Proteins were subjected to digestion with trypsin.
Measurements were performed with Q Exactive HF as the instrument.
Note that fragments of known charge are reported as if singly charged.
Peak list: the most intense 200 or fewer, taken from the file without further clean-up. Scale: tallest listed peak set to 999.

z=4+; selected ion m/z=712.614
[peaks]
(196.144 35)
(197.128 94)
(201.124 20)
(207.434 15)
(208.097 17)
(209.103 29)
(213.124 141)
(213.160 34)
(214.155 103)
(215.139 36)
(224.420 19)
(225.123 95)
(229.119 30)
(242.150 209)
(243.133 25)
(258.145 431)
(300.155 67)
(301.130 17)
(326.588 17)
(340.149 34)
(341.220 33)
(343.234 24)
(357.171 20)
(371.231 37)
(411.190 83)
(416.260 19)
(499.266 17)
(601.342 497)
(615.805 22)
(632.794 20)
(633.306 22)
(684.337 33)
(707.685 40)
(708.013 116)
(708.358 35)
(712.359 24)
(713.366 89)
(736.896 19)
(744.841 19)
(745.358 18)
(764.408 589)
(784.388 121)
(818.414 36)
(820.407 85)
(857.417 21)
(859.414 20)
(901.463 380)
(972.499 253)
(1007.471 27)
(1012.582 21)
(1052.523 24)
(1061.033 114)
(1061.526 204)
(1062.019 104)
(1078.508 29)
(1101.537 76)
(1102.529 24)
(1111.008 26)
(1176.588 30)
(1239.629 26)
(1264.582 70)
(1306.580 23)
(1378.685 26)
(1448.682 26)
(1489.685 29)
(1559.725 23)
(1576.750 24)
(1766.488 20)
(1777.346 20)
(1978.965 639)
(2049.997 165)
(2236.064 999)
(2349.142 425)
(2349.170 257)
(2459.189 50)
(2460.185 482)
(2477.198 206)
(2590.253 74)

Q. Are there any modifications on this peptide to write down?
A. Nope.

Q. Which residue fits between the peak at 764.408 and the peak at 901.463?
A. The gap equals 137.055 and corresponds to histidine (H), which has a residue mass of 137.059.

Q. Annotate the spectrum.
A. y4 at 416.260; y6 at 601.342; y7 at 764.408; y8 at 901.463; y9 at 972.499; y10 at 1101.537; y16 at 1978.965; y17 at 2049.997; y18^2+ at 1061.033; y18^3+ at 707.685; y19 at 2236.064; y20 at 2349.142; y21 at 2477.198; y22 at 2590.253; b3 at 258.145; b4 at 371.231; y14-NH3^2+ at 859.414; y18-NH3^2+ at 1052.523; y21-H2O at 2459.189; y21-NH3 at 2460.185; a4 at 343.234; p-NH3^4+ at 708.358; internal ID-CO at 201.124; internal AH at 209.103; internal VI at 213.160; internal IQ-CO at 214.155; internal ID at 229.119; internal IQ at 242.150; internal IDA at 300.155; internal HY at 301.130; internal VIQ at 341.220; y18^2+ isotope at 1061.526; y18^2+ 2nd isotope at 1062.019

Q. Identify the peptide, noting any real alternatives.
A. SAVIQIDAAPFRQWYEAHYGQALGR (very high)

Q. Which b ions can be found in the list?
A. b3 and b4.

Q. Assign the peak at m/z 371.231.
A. What appears at m/z 371.231 is b4, namely the first 4 residues (SAVI), charge 1+.